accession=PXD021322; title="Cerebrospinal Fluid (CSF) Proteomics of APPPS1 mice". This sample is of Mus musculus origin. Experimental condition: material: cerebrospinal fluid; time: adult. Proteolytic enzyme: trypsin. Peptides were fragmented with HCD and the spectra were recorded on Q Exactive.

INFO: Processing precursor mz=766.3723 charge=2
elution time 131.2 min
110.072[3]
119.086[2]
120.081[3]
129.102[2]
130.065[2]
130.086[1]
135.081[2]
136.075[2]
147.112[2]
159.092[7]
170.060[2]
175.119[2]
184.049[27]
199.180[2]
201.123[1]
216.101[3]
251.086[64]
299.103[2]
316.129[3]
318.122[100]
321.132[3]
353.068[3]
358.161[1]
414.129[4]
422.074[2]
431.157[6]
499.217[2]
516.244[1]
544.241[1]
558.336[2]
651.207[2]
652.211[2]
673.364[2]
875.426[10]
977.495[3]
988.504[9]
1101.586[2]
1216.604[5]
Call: WEDILSDDVNVAR
Est. probability: 99%
Modifications: none; Calculated mass: 1530.7314 Da; Intensity explained: 16%; Bonds covered: 7 of 12; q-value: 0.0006; Source protein: Cartilage acidic protein 1 (Crtac1, Q8R555); Protein positions: 158-170; Precursor neutral mass: 1530.730 Da; Residues whose order the peaks leave open: W1-E2, S6-D7, V9-A12
Fragment assignments: y1 175.12 | y5 558.34 | y6 673.36 | y8 875.43 | y9 988.50 | y10 1101.59 | b2 316.13 | b3 431.16 | b4 544.24 | a4 516.24 | immonium W 159.09